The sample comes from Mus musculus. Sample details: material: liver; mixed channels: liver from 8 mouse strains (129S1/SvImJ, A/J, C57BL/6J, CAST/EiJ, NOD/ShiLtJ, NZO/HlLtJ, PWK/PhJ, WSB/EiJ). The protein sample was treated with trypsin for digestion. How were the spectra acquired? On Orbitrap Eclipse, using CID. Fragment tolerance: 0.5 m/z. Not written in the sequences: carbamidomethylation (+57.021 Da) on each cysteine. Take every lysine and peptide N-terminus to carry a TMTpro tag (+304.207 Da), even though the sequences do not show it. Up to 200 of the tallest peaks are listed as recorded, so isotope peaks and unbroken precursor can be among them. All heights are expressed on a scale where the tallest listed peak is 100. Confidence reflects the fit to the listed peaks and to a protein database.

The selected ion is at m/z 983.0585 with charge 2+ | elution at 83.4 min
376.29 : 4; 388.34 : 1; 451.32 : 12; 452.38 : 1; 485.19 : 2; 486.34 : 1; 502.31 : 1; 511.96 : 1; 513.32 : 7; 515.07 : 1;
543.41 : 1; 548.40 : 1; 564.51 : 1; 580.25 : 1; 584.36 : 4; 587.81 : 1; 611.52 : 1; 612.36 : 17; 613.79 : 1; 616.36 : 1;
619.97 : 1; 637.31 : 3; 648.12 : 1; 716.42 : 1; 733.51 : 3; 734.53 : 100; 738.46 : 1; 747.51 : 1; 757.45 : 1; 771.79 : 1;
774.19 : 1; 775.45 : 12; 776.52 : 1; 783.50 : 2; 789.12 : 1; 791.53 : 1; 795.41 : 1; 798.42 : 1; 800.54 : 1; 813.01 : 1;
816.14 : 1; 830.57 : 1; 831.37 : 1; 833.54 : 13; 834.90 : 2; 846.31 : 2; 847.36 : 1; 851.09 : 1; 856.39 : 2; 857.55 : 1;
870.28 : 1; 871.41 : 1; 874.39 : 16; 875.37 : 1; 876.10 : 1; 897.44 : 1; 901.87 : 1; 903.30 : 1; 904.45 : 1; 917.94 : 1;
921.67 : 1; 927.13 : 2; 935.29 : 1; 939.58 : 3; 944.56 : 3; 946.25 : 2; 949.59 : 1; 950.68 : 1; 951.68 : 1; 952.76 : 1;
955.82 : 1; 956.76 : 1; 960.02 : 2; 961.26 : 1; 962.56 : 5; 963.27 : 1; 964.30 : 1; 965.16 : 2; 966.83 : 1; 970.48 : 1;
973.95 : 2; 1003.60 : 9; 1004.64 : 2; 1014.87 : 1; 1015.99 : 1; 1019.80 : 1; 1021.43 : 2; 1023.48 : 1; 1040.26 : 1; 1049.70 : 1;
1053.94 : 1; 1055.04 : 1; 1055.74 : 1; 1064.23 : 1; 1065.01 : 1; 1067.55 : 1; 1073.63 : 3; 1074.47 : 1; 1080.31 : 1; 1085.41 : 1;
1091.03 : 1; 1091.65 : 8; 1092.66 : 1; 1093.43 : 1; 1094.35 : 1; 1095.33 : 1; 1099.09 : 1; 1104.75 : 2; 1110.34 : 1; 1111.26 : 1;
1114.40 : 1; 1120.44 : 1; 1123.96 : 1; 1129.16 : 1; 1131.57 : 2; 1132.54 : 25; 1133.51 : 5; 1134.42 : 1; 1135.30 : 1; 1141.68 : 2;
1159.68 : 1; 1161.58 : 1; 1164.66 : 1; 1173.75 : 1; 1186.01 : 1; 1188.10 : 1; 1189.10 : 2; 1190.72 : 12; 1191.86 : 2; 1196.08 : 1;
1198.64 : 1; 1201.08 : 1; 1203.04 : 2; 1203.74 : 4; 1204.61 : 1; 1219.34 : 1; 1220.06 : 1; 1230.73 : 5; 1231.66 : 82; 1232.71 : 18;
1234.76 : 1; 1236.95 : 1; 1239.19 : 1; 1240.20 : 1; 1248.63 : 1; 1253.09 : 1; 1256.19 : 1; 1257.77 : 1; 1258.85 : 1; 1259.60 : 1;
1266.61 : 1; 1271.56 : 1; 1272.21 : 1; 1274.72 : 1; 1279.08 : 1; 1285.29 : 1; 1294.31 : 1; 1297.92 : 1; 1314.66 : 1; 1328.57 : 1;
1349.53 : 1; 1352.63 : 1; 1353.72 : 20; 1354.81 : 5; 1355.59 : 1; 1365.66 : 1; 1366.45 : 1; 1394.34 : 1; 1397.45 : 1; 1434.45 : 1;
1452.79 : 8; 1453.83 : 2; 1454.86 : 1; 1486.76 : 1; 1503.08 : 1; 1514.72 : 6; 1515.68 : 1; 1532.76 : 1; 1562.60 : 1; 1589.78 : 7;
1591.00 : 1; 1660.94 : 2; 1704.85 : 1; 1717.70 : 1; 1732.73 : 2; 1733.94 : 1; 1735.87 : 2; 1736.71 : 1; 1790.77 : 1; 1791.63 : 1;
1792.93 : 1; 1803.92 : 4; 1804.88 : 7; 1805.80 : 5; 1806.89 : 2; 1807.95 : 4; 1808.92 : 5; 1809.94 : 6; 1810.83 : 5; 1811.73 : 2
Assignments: 376.29 = b1, 451.32 = y1, 452.38 = y1 13C, 513.32 = b2, 584.36 = a3, 612.36 = b3, 637.31 = y2, 734.53 = y3, 775.45 = b4, 776.52 = b4 13C, 833.54 = y4, 856.39 = b5-H2O, 857.55 = b5-H2O 13C, 874.39 = b5, 875.37 = b5 13C, 944.56 = y5-H2O, 962.56 = y5, 973.95 = p-H2O++, 1003.60 = b6, 1004.64 = b6 13C, 1073.63 = y6-H2O, 1074.47 = y6-H2O 13C, 1091.65 = y6, 1092.66 = y6 13C, 1132.54 = b7, 1133.51 = b7 13C, 1190.72 = y7, 1191.86 = y7 13C, 1203.74 = a8, 1231.66 = b8, 1232.71 = b8 13C, 1353.72 = y8, 1354.81 = y8 13C, 1452.79 = y9, 1453.83 = y9 13C, 1514.72 = b10, 1515.68 = b10 13C, 1589.78 = y10
ID: AHVYVEEVPWK
Estimated probability: 99%
Also possible: none
Formula: C81[13C]14H143N17[15N]4O23
Mass error: +0.4 ppm
Intensity explained: 69%
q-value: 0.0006
From protein: Uricase (Uox, P25688)
Residues: 108-118
Measured neutral mass: 1964.102 Da